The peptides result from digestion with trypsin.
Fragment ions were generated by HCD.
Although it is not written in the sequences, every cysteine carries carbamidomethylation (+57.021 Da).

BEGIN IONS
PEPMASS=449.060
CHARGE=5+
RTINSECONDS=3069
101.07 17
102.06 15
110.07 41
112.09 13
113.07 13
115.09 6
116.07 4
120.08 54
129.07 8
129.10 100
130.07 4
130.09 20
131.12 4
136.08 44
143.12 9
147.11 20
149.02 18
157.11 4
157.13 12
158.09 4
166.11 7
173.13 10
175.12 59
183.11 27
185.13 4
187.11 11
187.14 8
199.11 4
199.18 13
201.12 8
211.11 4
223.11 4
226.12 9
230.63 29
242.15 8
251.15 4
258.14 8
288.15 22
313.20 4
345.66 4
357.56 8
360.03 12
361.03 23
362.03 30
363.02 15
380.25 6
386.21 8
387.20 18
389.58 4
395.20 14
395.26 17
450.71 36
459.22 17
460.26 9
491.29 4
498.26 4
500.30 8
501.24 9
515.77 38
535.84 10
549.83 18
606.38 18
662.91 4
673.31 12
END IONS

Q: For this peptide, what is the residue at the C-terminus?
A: R, that is, arginine.

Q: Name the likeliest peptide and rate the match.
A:
- RTEKKLKDVLLQVDDERR, probability 99%

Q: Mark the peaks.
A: {"y1": 175.12, "y2++": 166.11, "y3": 460.26, "y3++": 230.63, "y4++": 288.15, "y5++": 345.66, "y6++": 395.20, "y7++": 459.22, "y8++": 515.77, "b3": 387.20, "b8++": 500.30, "b9++": 549.83, "b10++": 606.38, "b11++": 662.91, "y1-H2O": 157.11, "y1-NH3": 158.09, "y7-NH3++": 450.71, "b8-H2O++": 491.29, "immonium Q": 101.07, "immonium E": 102.06, "immonium R-NH3": 112.09}

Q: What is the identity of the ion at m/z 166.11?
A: You are looking at y2++ at m/z 166.11, which corresponds to the last 2 residues (RR), charge 2+.